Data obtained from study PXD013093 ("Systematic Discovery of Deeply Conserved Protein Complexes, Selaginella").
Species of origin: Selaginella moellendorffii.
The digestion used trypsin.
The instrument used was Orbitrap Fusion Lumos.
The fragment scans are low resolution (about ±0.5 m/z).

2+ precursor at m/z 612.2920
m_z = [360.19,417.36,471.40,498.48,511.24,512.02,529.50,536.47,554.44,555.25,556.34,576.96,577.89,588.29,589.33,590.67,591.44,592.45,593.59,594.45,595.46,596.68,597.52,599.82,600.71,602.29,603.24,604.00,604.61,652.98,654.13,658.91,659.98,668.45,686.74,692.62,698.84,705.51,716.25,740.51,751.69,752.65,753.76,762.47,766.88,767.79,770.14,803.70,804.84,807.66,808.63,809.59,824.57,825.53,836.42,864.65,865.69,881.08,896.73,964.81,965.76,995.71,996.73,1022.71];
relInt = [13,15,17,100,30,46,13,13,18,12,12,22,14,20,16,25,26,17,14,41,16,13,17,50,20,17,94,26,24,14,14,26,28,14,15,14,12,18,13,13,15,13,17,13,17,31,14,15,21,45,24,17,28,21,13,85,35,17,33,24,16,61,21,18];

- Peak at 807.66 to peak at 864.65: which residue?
  The gap comes to 56.99. The residue that fits is glycine (G), residue mass 57.02.

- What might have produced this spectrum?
  DIMGDFQELR
Est. probability: 90%

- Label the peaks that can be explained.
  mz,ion
692.62,y5
807.66,y6
864.65,y7
995.71,y8
498.48,y8++
360.19,b3
417.36,b4 or y3
603.24,parent-H2O++
808.63,y6 13C
865.69,y7 13C
996.73,y8 13C

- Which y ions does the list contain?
  y5, y6, y7 and y8.

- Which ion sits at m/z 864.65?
  The ion y7 gives the peak at m/z 864.65; it corresponds to the last 7 residues (GDFQELR), charge 1+.